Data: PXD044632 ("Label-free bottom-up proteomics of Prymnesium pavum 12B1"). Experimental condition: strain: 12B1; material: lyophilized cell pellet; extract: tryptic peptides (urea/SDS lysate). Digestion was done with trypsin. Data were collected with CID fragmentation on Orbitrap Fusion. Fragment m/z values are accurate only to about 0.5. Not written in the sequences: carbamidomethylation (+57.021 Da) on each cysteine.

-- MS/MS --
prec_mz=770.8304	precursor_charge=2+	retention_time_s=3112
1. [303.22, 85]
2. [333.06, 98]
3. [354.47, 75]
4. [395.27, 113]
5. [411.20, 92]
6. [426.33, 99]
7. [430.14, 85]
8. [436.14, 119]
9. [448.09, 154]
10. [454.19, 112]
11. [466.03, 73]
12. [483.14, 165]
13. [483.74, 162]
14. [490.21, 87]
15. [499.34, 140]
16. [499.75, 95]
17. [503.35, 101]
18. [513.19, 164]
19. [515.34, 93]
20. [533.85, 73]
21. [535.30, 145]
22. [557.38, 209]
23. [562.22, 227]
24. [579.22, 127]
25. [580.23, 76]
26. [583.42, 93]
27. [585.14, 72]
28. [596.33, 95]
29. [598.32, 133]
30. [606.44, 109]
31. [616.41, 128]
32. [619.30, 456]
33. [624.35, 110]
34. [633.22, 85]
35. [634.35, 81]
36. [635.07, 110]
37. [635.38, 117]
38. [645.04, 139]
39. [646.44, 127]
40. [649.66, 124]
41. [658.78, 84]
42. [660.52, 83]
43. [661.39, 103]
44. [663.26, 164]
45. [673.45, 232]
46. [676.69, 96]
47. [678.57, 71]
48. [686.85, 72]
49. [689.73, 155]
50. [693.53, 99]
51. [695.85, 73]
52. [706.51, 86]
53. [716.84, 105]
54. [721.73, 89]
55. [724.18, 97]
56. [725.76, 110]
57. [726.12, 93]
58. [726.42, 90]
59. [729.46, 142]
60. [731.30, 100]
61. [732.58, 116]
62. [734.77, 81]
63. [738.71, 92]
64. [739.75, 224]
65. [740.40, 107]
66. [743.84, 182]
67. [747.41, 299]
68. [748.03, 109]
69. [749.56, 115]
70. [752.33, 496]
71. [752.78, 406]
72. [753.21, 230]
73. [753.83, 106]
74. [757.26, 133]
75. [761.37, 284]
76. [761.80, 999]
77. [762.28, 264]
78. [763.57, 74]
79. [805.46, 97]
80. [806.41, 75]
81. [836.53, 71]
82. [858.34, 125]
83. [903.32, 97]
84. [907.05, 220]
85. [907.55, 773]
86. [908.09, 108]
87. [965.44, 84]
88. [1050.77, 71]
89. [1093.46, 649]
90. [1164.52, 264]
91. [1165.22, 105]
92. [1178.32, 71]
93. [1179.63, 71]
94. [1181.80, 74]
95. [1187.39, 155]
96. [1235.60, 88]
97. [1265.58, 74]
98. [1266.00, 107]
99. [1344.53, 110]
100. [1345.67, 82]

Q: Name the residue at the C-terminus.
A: Arginine (R).

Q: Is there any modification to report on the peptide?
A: No modifications to list.

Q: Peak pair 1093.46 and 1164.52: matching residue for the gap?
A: The residue mass of alanine (A) is 71.04, which matches the gap of 71.06.

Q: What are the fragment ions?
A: 562.22 (y4), 619.30 (y5 +G), 747.41 (y6 +Q), 907.55 (y7 +C), 1093.46 (y8 +W), 1164.52 (y9 +A), 1265.58 (y10 +T), 430.14 (b5-H2O or y3-H2O), 448.09 (y3 or b5), 761.80 (prec-H2O++)

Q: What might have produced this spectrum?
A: TSSTAWCQGNCLR
Confidence in the match: almost certain

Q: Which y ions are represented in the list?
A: y4, y5, y6, y7, y8, y9 and y10.